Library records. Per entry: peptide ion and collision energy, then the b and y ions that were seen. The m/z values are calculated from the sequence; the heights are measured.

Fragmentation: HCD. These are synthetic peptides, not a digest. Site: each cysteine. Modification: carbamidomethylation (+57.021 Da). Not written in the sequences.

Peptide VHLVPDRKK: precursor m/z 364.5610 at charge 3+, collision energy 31
147.113[230] (y1),
216.158[280] (y3++),
237.135[619] (b2),
275.208[30] (y2),
322.198[649] (y5++),
350.219[420] (b3),
371.732[130] (y6++),
428.274[40] (y7++),
431.309[110] (y3),
449.287[40] (b4),
473.285[30] (b8++),
496.804[150] (y8++),
546.336[110] (y4),
643.389[999] (y5),
742.457[220] (y6),
855.541[90] (y7)

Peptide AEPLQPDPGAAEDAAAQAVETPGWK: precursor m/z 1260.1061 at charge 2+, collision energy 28
147.113[10] (y1),
201.087[80] (b2),
298.140[250] (b3),
333.192[70] (y2),
390.214[50] (y3),
411.224[190] (b4),
487.266[999] (y4),
539.282[629] (b5),
588.314[350] (y5),
636.335[50] (b6),
717.357[320] (y6),
751.362[60] (b7),
816.425[210] (y7),
884.929[569] (y18++),
887.462[280] (y8),
942.442[20] (y19++),
976.473[110] (b10),
990.969[809] (y20++),
1015.521[150] (y9),
1054.998[110] (y21++),
1086.558[220] (y10),
1157.595[180] (y11),
1160.066[729] (y23++),
1228.632[210] (y12),
1343.659[130] (y13),
1472.702[160] (y14),
1504.691[20] (b16),
1543.739[200] (y15),
1614.776[50] (y16),
1768.850[579] (y18),
1883.877[20] (y19),
1980.930[470] (y20)

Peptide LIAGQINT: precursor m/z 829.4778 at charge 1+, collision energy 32
227.175[852] (b2),
234.108[147] (y2),
298.213[311] (b3),
347.193[164] (y3),
355.234[147] (b4),
483.293[999] (b5),
596.377[262] (b6)

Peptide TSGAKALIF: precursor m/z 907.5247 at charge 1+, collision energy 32
189.087[40] (b2),
246.108[180] (b3),
279.170[20] (y2),
317.146[300] (b4),
445.241[290] (b5),
516.278[909] (b6),
591.386[90] (y5),
629.362[999] (b7),
719.445[20] (y7),
742.446[470] (b8)

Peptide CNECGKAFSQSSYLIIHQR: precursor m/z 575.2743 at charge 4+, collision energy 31
175.119[150] (y1),
220.622[150] (y3++),
275.081[210] (b2),
277.164[180] (y4++),
303.178[220] (y2),
333.706[100] (y5++),
390.248[110] (y6++),
404.123[190] (b3),
410.657[30] (b7++),
440.236[829] (y3),
471.780[120] (y7++),
484.192[20] (b8++),
515.296[90] (y8++),
527.708[30] (b9++),
553.320[999] (y4),
558.812[220] (y9++),
564.154[50] (b4),
578.981[70] (y15+++),
591.737[70] (b10++),
622.841[80] (y10++),
632.325[110] (y16+++),
666.405[739] (y5),
675.339[110] (y17+++),
678.769[30] (b12++),
713.353[40] (y18+++),
739.891[100] (y12++),
775.410[90] (y13++),
779.489[410] (y6),
820.308[30] (b7),
867.968[30] (y15++),
942.552[160] (y7),
1029.584[130] (y8),
1116.616[110] (y9)

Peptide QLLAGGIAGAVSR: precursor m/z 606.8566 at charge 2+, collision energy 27
175.119[30] (y1),
242.150[549] (b2),
262.151[80] (y2),
355.234[430] (b3),
361.219[60] (y3),
426.271[130] (b4),
429.743[40] (y10++),
432.257[50] (y4),
483.293[40] (b5),
486.285[80] (y11++),
489.278[340] (y5),
540.314[40] (b6),
542.827[20] (y12++),
560.315[669] (y6),
653.398[40] (b7),
673.399[130] (y7),
724.435[20] (b8),
730.421[300] (y8),
787.442[999] (y9),
858.479[819] (y10),
971.563[649] (y11),
1084.647[30] (y12)

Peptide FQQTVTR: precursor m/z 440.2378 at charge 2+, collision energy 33
175.119[280] (y1),
276.134[160] (b2),
276.167[160] (y2),
375.235[110] (y3),
476.283[360] (y4),
604.341[999] (y5),
732.400[170] (y6)